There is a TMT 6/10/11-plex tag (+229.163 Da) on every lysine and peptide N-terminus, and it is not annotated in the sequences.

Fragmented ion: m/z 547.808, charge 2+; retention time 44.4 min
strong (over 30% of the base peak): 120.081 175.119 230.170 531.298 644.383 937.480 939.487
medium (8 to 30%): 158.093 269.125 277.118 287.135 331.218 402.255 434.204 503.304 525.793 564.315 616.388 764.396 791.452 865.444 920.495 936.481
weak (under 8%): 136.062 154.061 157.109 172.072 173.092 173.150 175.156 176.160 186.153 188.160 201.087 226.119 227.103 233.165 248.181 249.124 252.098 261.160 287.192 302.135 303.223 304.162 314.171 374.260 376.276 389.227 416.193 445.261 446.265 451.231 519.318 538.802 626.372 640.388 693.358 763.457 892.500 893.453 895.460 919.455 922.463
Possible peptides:
- TAEIFER 99%
Molecular formula: C46[13C]4H80N11[15N]O15
Explained intensity: 69%
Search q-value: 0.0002
Protein: Sorting nexin 6, isoform B (Snx6, M9NDI3)
Taxon: Drosophila melanogaster
Neutral mass: 1093.601 Da
Order not shown by the fragments: none
Fragment matches:
  120.08 immonium F
  157.11 y(1)-H2O
  158.09 y(1)-NH3
  173.09 AE-CO internal
  175.12 y(1)
  201.09 AE internal
  230.17 tag ion
  233.17 IF-CO internal
  249.12 FE-CO internal
  261.16 IF internal
  277.12 FE internal
  287.14 y(2)-NH3
  303.22 a(1)
  304.16 y(2)
  314.17 AEI internal
  331.22 b(1)
  374.26 a(2)
  402.26 b(2)
  434.20 y(3)-NH3
  451.23 y(3)
  503.30 a(3)
  531.30 b(3)
  538.80 precursor-H2O++
  564.32 y(4)
  616.39 a(4)
  626.37 b(4)-H2O
  644.38 b(4)
  693.36 y(5)
  763.46 a(5)
  764.40 y(6)
  791.45 b(5)
  892.50 a(6)
  920.50 b(6)

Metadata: The origin of the sample is Drosophila melanogaster. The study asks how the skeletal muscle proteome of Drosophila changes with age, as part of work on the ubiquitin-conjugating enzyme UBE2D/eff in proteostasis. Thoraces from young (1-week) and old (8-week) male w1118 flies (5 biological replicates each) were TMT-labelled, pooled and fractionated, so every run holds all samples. Sample conditions: run type: fraction series; strain: w1118; material: thorax (skeletal muscle), male; mixed conditions: age 1 week and 8 weeks; fraction: 12. Enzyme: trypsin. Instrument = Orbitrap Fusion; fragmentation = HCD.